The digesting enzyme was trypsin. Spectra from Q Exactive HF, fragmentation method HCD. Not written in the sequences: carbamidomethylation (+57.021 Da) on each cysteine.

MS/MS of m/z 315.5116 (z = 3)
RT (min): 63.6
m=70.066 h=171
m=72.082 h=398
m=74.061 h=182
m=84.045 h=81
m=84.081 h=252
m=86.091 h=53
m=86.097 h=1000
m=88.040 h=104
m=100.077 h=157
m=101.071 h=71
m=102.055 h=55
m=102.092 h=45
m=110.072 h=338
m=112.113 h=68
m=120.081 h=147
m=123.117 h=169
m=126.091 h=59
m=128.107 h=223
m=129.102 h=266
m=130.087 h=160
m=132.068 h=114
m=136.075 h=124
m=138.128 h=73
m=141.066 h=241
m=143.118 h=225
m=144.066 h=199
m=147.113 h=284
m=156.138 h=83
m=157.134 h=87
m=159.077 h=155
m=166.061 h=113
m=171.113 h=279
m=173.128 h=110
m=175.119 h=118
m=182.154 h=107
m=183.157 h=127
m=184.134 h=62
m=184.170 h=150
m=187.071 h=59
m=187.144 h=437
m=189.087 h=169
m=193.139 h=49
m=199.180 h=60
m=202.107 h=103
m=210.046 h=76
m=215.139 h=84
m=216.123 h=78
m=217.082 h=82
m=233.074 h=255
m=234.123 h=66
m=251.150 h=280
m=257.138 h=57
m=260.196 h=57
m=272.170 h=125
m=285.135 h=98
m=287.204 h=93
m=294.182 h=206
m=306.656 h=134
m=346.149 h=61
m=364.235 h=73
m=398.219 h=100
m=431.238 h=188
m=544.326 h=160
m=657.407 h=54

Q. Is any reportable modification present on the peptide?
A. Modifications to report: none.

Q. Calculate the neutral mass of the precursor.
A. With 1.00728 as the proton mass, (m/z − 1.00728) × 3 = 943.513 Da.

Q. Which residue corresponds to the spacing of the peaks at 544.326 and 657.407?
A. That is a gap of 113.081, so it matches leucine or isoleucine (L/I) (residue mass 113.084).

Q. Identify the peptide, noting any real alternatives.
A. ADTIIHFK (confidence 99%)

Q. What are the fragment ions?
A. 74.061 y1++, 84.081 imm K-NH3, 86.097 imm L/I, 88.040 imm D, 110.072 imm H, 120.081 imm F, 129.102 y1-H2O+, 130.087 y1-NH3+, 147.113 y1+, 159.077 a2+, 187.071 b2+, 216.123 y3++, 294.182 y2+, 364.235 int IIH, 398.219 int IHF, 431.238 y3+, 544.326 y4+, 657.407 y5+

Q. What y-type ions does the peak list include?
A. y1, y2, y3, y4 and y5.

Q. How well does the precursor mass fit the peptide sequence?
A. +0.3 ppm, based on a calculated m/z of 315.5115.